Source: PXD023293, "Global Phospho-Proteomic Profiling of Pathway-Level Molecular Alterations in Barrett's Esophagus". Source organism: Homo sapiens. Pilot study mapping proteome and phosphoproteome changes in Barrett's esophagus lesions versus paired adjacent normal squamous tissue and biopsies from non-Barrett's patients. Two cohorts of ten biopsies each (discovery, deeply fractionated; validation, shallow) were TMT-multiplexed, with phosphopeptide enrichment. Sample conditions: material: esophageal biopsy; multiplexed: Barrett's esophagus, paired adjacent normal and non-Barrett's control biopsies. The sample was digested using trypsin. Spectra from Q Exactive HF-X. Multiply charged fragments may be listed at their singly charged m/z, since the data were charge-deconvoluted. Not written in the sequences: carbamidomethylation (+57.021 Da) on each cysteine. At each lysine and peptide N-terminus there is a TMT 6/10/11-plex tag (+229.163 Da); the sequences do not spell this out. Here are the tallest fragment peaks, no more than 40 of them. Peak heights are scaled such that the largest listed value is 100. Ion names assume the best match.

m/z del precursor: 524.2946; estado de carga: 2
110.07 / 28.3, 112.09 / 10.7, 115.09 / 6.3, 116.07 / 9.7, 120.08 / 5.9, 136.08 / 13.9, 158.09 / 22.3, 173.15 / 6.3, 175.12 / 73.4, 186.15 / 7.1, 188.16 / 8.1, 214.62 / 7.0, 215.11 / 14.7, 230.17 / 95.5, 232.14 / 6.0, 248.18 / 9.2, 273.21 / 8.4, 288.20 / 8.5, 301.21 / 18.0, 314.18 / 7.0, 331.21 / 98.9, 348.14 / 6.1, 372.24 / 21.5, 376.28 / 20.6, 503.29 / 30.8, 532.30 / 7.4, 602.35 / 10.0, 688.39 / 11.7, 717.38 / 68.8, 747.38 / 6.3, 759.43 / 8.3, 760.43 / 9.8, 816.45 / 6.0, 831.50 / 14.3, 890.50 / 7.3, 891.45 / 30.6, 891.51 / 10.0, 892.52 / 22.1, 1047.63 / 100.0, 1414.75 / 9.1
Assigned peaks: 175.12 = y1; 232.14 = y2; 331.21 = y3; 747.38 = y7; 301.21 = b1; 372.24 = b2; 503.29 = b3; 602.35 = b4; 717.38 = b5; 816.45 = b6; 158.09 = y1-NH3; 215.11 = y2-NH3; 314.18 = y3-NH3; 273.21 = a1; 112.09 = imm(R-NH3); 230.17 = intact tag
Possible peptides:
1. AAMVDVGR (secure)
Modifications: only the fixed ones
Molecular formula: C41[13C]4H79N12[15N]O13S
Precursor error: +0.1 ppm
Backbone bonds with an ion: 7 of 7
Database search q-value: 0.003
Source protein: Molybdenum cofactor biosynthesis protein 1 (MOCS1, Q9NZB8)
Organism: Homo sapiens
Observed mass: 1046.575 Da
Stretches of unproven order: none